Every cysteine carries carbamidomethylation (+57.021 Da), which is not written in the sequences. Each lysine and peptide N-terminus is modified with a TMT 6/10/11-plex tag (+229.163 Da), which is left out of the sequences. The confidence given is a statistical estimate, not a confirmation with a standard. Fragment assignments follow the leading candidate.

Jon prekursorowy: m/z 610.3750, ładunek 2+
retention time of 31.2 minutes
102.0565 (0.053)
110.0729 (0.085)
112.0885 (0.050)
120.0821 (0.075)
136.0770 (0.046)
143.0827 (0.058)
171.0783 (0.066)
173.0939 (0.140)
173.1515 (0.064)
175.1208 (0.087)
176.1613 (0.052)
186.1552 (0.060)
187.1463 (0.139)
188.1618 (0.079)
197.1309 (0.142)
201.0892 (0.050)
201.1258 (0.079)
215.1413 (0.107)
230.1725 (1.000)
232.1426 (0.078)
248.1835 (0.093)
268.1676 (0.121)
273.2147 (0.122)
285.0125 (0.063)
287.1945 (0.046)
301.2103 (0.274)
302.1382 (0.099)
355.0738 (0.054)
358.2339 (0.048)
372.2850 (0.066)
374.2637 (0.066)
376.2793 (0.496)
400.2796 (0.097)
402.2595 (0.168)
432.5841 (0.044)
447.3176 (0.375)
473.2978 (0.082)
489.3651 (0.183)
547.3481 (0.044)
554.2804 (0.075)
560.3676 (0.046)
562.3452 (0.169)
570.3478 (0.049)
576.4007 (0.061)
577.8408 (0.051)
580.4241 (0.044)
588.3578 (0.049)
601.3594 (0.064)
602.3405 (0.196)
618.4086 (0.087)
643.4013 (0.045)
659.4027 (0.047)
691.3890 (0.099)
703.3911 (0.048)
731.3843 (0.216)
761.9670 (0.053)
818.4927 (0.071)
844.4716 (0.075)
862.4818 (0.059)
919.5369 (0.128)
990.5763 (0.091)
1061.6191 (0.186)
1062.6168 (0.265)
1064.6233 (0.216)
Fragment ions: Imm-E 102.0565, intact tag 230.1725, a1 273.2147, b1 301.2103, internal-TAE 302.1382, a2 374.2637, y1 376.2793, b2 402.2595, b3 473.2978, y2 489.3651, b4 602.3405, y3 618.4086, a5 703.3911, b5 731.3843, y5 818.4927, b6 844.4716, y6 919.5369
Peptide call: ATAEELK
Confidence in the match: 99%
PTMs: only the fixed ones
Monoisotopic mass: 1218.7225 Da
Mass error: +10.6 ppm
Intensity explained: 45%
Bond coverage: 6 of 6
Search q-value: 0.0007
Neutral mass: 1218.735 Da
Residues the ladder does not order: none

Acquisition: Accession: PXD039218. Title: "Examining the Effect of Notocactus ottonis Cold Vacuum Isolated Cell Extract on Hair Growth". Sample details: organism: Mus musculus; material: skin; treatment: vehicle (propylene glycol, ethanol, water); time: 1 week; fraction: 4. The digest was prepared with trypsin. Fragmentation: HCD; instrument: Q Exactive.